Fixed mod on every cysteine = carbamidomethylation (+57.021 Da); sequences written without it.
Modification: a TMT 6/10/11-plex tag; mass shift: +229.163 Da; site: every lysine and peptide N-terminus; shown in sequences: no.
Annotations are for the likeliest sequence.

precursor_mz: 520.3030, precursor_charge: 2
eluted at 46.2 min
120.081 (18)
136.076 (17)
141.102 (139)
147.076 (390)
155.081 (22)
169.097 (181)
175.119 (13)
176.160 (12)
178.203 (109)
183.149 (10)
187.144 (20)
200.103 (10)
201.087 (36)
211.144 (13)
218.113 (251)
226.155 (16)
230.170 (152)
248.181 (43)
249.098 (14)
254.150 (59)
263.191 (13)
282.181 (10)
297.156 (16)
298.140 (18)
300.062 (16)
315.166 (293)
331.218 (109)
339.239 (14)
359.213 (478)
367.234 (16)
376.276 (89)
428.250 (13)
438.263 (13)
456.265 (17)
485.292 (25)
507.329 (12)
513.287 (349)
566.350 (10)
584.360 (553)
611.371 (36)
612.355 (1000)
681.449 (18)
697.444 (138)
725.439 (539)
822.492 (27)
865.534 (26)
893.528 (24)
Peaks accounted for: 147.076 y1+; 218.113 y2+; 315.166 y3+; 428.250 y4+; 359.213 b1+; 456.265 b2+; 513.287 b3+; 612.355 b4+; 725.439 b5+; 822.492 b6+; 893.528 b7+; 200.103 y2-H2O+; 201.087 y2-NH3+; 297.156 y3-H2O+; 298.140 y3-NH3+; 331.218 a1+; 485.292 a3+; 584.360 a4+; 697.444 a5+; 865.534 a7+; 141.102 int(PA-CO); 155.081 int(PG); 169.097 int(PA); 183.149 int(LP-CO); 211.144 int(LP); 254.150 int(PGV); 282.181 int(LPA); 367.234 int(PGVL); 230.170 intact tag
First choice: EPGVLPAQ (99%)
Modified residues: only the fixed ones | Error: +0.2 ppm | Share of listed intensity explained: 91% | Organism: Mus musculus | Measured neutral mass: 1038.591 Da | Stretches of unproven order: none

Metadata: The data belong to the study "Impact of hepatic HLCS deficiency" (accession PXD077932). The sample originates from Mus musculus. The sample: run type: fraction series; material: liver; genotype: Hlcs floxed; time: 24 h fasted; tmt mix: eGFP-injected control and iCre-injected Hlcs liver knockout; fraction: 24. The peptides result from digestion with trypsin. Peptides were fragmented with HCD and the spectra were recorded on Orbitrap Fusion Lumos.